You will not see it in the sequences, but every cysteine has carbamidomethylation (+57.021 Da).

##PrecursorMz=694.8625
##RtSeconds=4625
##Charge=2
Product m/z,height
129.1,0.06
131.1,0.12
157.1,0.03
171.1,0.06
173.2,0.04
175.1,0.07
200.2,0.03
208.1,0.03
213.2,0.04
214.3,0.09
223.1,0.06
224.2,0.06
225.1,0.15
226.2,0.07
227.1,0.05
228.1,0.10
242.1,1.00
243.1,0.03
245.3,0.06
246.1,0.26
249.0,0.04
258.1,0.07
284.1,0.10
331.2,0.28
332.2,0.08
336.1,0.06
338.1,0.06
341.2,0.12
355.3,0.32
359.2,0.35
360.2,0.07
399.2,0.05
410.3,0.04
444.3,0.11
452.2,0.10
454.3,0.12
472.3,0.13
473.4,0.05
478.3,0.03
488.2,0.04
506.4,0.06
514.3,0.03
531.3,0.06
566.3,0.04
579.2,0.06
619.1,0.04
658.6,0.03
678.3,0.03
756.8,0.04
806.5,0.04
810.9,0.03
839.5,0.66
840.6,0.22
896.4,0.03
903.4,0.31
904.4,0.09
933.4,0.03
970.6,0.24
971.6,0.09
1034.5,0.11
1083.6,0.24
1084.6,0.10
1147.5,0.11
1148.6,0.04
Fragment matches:
  157.1 y1-H2O
  175.1 y1
  214.3 a2
  224.2 b2-H2O
  225.1 b2-NH3
  242.1 b2
  355.3 b3
  452.2 y7^2
  566.3 b5-NH3
  579.2 y4
  678.3 y5
  806.5 y6
  903.4 y7
  904.4 y7 M+1
  1034.5 y8
  1147.5 y9
  1148.6 y9 M+1
Interpretation: IQIMPQVWAM[Oxidation]R - 98%
Mods: oxidation on M10; Molecular formula: C62H101N17O15S2; Mass error: -0.0 ppm; Share of listed intensity explained: 36%; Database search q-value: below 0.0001; From protein: Isocitrate dehydrogenase [NADP] (MSMEG_1654, A0QSZ3); Protein's organism: Mycolicibacterium smegmatis; Observed mass: 1387.710 Da

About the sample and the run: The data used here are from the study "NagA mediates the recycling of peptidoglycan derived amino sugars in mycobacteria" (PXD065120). The sample material stems from Mycolicibacterium smegmatis. Recorded for this sample: material: whole cells; medium: Middlebrook 7H9; time: mid-exponential phase (OD600 0.8); genotype: wild type. The digesting enzyme was trypsin. Recorded on Orbitrap Fusion. Fragment m/z values are accurate only to about 0.5.